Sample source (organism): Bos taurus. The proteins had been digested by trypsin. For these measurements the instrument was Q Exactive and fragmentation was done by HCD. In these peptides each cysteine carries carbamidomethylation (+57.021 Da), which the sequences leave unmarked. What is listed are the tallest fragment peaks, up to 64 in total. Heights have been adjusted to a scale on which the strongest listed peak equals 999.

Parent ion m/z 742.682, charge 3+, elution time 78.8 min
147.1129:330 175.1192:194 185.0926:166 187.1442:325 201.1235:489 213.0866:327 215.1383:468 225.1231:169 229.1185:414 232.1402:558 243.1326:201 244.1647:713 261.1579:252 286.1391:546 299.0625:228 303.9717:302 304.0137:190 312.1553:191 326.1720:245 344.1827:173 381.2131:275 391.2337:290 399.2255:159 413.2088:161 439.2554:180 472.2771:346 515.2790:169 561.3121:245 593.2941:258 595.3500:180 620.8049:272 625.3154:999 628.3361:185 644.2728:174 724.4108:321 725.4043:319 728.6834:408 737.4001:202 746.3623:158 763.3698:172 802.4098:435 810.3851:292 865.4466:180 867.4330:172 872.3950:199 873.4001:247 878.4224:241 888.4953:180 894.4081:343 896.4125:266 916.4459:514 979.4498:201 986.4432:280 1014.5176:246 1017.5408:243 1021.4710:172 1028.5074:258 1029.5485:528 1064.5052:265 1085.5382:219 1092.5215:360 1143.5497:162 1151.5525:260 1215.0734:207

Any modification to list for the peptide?
No modification to report.

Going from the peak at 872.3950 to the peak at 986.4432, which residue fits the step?
A difference of 114.0482 is observed; it matches asparagine (N), residue mass 114.0429.

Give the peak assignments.
* 147.11 = y1 +K
* 244.16 = y2 +P
* 391.23 = y3 +F
* 737.40 = y6 +QAF
* 865.45 = y7 +Q
* 1028.51 = y8 +Y
* 1143.55 = y9 +D
* 620.80 = y10++ +P
* 644.27 = b6
* 872.40 = b8 +LD
* 986.44 = b9 +N

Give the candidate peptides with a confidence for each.
GSHQFSLDNPDYQQAFFPK (prob. 99%)

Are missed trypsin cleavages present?
None present.

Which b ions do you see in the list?
b6, b8 and b9.